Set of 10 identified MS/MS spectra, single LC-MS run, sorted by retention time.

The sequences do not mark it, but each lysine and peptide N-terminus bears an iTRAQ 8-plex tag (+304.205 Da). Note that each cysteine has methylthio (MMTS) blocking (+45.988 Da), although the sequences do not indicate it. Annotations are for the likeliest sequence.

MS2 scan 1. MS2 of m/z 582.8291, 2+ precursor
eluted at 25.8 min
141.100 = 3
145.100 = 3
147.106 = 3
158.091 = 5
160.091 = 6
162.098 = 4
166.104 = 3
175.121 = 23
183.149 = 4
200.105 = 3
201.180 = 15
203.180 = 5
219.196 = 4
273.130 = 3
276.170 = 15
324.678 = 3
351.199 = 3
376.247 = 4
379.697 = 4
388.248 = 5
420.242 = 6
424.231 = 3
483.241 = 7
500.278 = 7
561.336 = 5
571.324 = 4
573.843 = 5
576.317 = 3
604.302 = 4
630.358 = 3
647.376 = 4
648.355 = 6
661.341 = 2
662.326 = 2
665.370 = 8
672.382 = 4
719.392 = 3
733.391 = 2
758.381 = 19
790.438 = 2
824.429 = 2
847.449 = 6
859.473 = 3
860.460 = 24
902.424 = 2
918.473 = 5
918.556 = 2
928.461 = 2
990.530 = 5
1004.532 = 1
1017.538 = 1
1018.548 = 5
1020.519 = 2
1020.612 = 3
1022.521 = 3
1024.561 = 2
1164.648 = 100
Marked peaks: 158.091 y1-NH3, 500.278 y4, 576.317 b3-H2O, 665.370 b4, 990.530 b7, 1164.648 parent
Peptide: TSTAPLDR (prob. 0.90)

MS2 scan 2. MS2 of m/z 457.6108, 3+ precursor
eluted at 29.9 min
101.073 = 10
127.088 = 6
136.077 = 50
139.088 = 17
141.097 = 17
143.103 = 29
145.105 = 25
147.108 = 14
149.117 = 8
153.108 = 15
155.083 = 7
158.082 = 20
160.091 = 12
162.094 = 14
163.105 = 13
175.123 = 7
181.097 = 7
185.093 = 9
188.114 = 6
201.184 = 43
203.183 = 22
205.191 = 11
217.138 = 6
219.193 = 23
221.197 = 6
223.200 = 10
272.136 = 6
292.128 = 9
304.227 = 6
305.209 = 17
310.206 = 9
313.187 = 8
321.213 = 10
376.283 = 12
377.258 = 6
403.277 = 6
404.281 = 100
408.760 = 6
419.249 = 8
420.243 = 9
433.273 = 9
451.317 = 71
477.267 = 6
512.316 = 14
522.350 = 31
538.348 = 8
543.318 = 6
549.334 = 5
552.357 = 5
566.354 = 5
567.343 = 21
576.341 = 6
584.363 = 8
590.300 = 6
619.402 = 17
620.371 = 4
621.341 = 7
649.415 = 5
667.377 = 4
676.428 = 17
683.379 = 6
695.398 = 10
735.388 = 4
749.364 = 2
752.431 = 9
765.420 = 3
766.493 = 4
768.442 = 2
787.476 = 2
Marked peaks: 136.077 imm Y, 310.206 y3++, 376.283 a1, 404.281 b1, 451.317 y1, 522.350 y2, 549.334 b2-H2O, 567.343 b2, 619.402 y3, 676.428 y4, 695.398 b3, 735.388 b4-NH3, 752.431 b4
Peptide: VYQGPAK (prob. 0.99)

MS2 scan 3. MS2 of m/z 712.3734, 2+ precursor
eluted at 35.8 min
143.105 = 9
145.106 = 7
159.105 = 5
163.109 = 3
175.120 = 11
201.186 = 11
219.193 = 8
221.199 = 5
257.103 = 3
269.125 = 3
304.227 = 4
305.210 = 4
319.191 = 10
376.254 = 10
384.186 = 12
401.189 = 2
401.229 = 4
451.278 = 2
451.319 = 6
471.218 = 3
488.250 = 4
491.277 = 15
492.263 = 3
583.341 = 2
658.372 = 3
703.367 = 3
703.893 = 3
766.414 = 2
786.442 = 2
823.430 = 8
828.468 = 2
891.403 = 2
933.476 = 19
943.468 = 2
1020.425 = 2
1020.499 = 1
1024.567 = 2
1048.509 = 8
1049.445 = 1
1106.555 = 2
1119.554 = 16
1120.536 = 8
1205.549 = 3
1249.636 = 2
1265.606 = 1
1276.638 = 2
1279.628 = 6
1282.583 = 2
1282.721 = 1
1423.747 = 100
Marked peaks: 175.120 y1, 376.254 b1, 384.186 y3-NH3, 471.218 y4-NH3, 488.250 y4, 491.277 b2, 703.367 parent-H2O++, 766.414 b4, 823.430 b5, 933.476 y8, 1048.509 y9, 1249.636 b9, 1423.747 parent
Peptide: ADFQGISPER (prob. 0.99)

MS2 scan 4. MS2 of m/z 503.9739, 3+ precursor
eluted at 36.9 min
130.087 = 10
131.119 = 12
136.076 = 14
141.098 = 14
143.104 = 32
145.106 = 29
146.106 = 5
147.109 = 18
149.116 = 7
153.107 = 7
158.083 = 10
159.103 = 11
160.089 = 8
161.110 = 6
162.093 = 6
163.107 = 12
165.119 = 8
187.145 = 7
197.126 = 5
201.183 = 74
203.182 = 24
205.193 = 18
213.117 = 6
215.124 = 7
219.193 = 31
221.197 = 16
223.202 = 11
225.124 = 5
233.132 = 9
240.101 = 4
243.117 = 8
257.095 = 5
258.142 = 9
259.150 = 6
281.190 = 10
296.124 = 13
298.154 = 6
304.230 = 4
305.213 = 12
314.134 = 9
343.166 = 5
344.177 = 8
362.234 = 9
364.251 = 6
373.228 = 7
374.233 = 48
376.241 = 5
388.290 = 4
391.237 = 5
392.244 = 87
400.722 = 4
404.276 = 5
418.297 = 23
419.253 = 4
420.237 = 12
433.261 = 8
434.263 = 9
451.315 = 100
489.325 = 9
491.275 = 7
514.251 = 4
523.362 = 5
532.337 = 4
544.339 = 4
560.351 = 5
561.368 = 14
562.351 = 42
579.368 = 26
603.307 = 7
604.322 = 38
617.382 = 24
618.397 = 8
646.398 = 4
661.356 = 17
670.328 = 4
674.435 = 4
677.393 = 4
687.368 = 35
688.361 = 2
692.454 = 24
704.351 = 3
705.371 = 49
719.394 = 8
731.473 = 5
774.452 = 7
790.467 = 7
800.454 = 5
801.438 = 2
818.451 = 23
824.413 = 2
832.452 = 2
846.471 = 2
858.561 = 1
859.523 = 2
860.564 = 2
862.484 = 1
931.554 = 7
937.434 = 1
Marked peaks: 296.124 internal PDT-H2O, 305.213 cleaved tag, 314.134 internal PDT, 364.251 a1, 392.244 b1, 451.315 y1, 562.351 y2-NH3, 579.368 y2, 604.322 b3, 687.368 b4-H2O, 692.454 y3, 705.371 b4, 800.454 b5-H2O, 818.451 b5, 931.554 b6
Peptide: SPDTILQK (prob. 0.99)

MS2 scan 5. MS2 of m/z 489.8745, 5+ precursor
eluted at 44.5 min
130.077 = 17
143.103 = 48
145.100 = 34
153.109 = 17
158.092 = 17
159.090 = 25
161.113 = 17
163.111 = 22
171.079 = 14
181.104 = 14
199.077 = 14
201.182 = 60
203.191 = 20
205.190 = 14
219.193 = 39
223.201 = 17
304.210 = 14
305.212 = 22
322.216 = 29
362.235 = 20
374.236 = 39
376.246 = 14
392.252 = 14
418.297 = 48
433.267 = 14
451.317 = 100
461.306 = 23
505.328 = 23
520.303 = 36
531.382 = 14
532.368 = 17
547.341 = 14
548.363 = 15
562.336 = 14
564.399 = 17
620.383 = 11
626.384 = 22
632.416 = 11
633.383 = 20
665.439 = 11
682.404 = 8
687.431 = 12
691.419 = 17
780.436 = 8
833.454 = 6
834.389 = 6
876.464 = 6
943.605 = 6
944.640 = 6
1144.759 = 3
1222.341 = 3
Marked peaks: 305.212 cleaved tag, 392.252 b1, 451.317 y1, 520.303 b2, 564.399 y2, 633.383 b3, 665.439 y3, 833.454 y13++
Peptide: SQIFSTASDNQPTVTIK (prob. 0.90)

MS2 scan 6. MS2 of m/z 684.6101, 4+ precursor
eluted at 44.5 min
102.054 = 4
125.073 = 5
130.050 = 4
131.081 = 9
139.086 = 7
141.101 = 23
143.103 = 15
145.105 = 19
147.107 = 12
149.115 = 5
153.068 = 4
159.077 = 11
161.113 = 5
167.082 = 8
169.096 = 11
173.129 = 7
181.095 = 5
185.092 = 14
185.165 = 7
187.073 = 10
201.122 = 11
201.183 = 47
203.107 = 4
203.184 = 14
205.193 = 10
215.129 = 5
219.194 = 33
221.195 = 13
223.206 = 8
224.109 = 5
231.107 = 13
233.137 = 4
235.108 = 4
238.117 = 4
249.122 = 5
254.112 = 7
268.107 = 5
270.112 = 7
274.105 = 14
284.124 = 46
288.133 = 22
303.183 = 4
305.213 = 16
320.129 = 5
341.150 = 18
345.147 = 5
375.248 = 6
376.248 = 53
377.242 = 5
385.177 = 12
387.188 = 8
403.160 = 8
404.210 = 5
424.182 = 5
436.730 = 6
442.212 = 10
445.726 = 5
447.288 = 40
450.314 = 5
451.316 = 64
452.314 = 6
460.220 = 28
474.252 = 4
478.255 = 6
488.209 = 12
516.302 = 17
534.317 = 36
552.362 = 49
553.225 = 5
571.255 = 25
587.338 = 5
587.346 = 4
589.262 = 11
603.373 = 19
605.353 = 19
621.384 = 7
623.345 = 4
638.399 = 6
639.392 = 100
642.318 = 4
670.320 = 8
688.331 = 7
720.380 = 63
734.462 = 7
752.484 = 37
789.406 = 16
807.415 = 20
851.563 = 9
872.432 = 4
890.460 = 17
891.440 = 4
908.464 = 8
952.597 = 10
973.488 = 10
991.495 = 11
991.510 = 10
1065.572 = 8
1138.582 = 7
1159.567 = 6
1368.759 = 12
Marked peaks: 102.054 imm E, 131.081 internal AS-CO, 141.101 internal PA-CO, 159.077 internal AS, 169.096 internal PA, 173.129 internal TV-CO, 201.122 internal TV, 249.122 internal FT, 274.105 internal SAD, 284.124 internal PAD, 305.213 cleaved tag, 376.248 b1, 447.288 b2, 451.316 y1, 488.209 internal PADGF, 516.302 b3-H2O, 534.317 b3, 552.362 y2, 587.346 b4-H2O, 589.262 internal PADGFT, 605.353 b4, 621.384 y3-H2O, 639.392 y3, 720.380 b5, 734.462 y4-H2O, 752.484 y4, 789.406 b6-H2O, 807.415 b6, 851.563 y5, 890.460 b7-H2O, 908.464 b7, 952.597 y6, 991.495 b8-H2O
Peptide: AASADSTTEGTPADGFTVLSTK (prob. 0.99)

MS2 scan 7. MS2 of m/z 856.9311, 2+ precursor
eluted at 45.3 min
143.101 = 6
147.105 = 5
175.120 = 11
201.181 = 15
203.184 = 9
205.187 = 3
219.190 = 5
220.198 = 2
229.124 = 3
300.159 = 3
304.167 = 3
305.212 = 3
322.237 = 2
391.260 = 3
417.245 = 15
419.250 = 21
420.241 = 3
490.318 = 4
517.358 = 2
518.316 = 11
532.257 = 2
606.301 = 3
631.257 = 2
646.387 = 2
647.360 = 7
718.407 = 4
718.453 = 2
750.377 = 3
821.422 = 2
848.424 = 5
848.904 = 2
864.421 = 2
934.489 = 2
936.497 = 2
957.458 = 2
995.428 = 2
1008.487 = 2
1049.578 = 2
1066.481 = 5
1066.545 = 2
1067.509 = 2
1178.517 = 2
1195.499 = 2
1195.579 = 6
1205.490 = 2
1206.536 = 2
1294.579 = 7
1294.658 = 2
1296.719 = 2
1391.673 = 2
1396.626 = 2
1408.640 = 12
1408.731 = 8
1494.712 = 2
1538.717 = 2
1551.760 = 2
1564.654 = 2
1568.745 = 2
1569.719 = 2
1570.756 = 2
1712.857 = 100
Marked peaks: 175.120 y1, 304.167 y2, 305.212 cleaved tag, 391.260 a1, 417.245 y3, 419.250 b1, 518.316 b2, 647.360 b3, 718.407 b4, 750.377 y6, 848.424 parent-NH3++, 864.421 y7, 1066.481 y9, 1178.517 y10-NH3, 1391.673 b10-H2O, 1538.717 b11, 1712.857 parent
Peptide: NVEAMNFADIER (prob. 0.99)

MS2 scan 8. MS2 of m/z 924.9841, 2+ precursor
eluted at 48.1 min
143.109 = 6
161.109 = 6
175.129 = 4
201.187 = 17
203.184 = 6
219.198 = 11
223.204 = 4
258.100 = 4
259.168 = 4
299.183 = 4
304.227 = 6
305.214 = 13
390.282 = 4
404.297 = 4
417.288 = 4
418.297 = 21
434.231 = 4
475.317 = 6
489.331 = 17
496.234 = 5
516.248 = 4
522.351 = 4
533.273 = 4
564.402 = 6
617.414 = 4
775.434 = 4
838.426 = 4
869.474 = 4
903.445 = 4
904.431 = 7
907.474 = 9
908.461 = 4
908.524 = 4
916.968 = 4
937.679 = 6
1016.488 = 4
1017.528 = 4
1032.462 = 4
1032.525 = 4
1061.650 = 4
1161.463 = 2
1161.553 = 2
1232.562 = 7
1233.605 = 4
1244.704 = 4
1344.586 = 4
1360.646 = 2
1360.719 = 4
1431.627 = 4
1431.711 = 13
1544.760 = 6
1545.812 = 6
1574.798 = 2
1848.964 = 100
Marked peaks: 305.214 cleaved tag, 418.297 b1, 489.331 b2, 516.248 y4-NH3, 533.273 y4, 903.445 y7, 1161.553 y9, 1232.562 y10, 1360.646 y11, 1848.964 parent
Peptide: LAQAEEQLEQETR (prob. 0.99)

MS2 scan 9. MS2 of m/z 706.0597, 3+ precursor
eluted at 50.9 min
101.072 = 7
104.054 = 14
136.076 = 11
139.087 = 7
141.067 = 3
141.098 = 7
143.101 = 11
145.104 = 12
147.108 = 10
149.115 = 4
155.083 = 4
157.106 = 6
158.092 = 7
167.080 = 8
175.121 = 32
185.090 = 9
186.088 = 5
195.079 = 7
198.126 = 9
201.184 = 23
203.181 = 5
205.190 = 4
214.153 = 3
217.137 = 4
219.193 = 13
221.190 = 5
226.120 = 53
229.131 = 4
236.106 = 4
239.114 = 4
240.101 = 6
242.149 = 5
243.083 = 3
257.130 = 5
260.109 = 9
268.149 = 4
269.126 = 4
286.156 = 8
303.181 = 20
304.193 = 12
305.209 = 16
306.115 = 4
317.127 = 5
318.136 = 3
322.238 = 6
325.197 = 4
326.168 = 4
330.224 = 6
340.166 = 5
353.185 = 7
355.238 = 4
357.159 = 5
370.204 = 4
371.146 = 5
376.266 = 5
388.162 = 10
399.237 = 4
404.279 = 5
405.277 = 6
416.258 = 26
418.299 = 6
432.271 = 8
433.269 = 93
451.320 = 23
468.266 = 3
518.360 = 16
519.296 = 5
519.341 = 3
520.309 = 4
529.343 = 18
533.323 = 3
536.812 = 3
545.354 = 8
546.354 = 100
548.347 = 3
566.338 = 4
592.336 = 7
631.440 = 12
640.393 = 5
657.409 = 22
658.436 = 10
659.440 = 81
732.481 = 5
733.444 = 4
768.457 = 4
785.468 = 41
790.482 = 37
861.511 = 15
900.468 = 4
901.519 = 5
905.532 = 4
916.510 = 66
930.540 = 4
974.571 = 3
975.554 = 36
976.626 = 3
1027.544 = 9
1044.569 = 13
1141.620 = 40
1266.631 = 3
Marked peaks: 101.072 imm Q, 104.054 imm M, 158.092 y1-NH3, 175.121 y1, 186.088 internal AN, 198.126 internal PQ-CO, 214.153 internal QL-CO, 226.120 internal PQ, 242.149 internal QL, 260.109 internal QM, 286.156 y2-NH3, 303.181 y2, 317.127 internal MAN, 355.238 internal QLI, 357.159 internal PQM, 399.237 y3-NH3, 405.277 a1, 416.258 y3, 433.269 b1, 518.360 a2, 529.343 y4, 546.354 b2, 631.440 a3, 657.409 y5, 659.440 b3, 785.468 y6, 790.482 b4, 861.511 b5, 916.510 y7, 975.554 b6, 1027.544 y8-NH3, 1044.569 y8, 1141.620 y9
Peptide: QLIMANPQMQQLIQR (prob. 0.99)

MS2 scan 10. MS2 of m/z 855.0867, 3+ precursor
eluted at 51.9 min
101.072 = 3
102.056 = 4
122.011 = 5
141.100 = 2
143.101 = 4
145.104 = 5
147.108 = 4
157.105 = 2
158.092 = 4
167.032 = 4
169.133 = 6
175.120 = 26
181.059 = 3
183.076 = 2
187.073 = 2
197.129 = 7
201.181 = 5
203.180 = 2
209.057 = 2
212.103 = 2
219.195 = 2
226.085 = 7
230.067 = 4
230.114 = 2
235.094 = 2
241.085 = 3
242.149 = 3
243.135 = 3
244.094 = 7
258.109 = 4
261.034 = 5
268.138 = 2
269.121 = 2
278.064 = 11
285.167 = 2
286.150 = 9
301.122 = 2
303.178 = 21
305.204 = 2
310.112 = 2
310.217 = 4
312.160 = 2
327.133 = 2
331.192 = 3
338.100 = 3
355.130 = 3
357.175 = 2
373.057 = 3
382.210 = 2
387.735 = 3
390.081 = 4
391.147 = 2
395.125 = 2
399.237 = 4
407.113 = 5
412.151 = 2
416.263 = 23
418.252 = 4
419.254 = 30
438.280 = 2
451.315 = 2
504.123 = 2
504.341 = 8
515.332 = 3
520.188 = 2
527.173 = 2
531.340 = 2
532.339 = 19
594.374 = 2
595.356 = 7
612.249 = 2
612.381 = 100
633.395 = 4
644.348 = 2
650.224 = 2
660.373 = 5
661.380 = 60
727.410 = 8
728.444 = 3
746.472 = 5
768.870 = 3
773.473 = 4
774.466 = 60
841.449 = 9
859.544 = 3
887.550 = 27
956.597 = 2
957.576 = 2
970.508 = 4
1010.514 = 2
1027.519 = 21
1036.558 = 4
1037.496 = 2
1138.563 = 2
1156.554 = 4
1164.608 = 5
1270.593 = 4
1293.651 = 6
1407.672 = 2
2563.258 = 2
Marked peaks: 101.072 imm Q, 102.056 imm E, 158.092 y1-NH3, 169.133 internal PV-CO, 175.120 y1, 187.073 internal EG, 197.129 internal PV, 230.114 internal QE-CO, 242.149 internal LQ, 243.135 internal IE, 244.094 internal EN, 258.109 internal QE, 278.064 internal CQ, 285.167 y2-H2O, 286.150 y2-NH3, 303.178 y2, 391.147 internal ICQ, 399.237 y3-NH3, 416.263 y3, 419.254 b1, 504.341 a2, 515.332 y4, 520.188 internal ICQE, 532.339 b2, 595.356 y5-NH3, 612.381 y5, 633.395 a3, 644.348 b3-NH3, 661.380 b3, 727.410 y6, 746.472 a4, 774.466 b4, 841.449 y7, 887.550 b5, 970.508 y8, 1027.519 y9, 1036.558 b6, 1138.563 y10-H2O, 1156.554 y10, 1164.608 b7, 1270.593 y11, 1293.651 b8, 1407.672 b9, 2563.258 parent
Peptide: NIELICQENEGENDPVLQR (prob. 0.99)

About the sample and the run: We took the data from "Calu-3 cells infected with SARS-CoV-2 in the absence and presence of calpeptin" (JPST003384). Taxonomy: Homo sapiens. Conditions of this sample: strain: Calu-3; material: cells. Protease for the digest: trypsin. Data were collected on TripleTOF 5600.